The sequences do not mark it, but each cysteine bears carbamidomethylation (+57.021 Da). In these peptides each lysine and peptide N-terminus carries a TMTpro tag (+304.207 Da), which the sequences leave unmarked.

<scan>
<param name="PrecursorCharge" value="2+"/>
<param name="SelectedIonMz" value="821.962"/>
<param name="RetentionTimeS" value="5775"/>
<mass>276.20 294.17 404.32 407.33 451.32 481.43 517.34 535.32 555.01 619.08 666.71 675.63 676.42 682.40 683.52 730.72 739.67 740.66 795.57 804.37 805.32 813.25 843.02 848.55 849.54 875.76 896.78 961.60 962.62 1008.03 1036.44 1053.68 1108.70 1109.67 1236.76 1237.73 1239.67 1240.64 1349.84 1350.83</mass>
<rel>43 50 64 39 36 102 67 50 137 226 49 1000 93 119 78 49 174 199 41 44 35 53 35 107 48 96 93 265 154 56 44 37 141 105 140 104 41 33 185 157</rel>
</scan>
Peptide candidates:
#1 VTNTQIFQLQF [0.99]
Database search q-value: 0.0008
Precursor neutral mass: 1641.909 Da
Residues the ladder does not order: T2-Q5, Q10-F11
Labelled peaks:
276.20  y2-H2O
294.17  y2
404.32  b1
407.33  y3
517.34  y4-H2O
535.32  y4
682.40  y5
795.57  y6
848.55  b5
849.54  b5 isotope
961.60  b6
962.62  b6 isotope
1108.70  b7
1109.67  b7 isotope
1236.76  b8
1237.73  b8 isotope
1239.67  y10
1240.64  y10 isotope
1349.84  b9
1350.83  b9 isotope

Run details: The sample under study is from Homo sapiens. Sample conditions: material: retina (macular punch inferior to fovea); mixed in multiplex: post-mortem interval 12 h and 18 h, 7 donors; fraction: high pH fraction 30% acetonitrile. Cleavage enzyme: trypsin. Acquisition: CID on Orbitrap Eclipse. Fragment masses are of low resolution, good to about 0.5 m/z.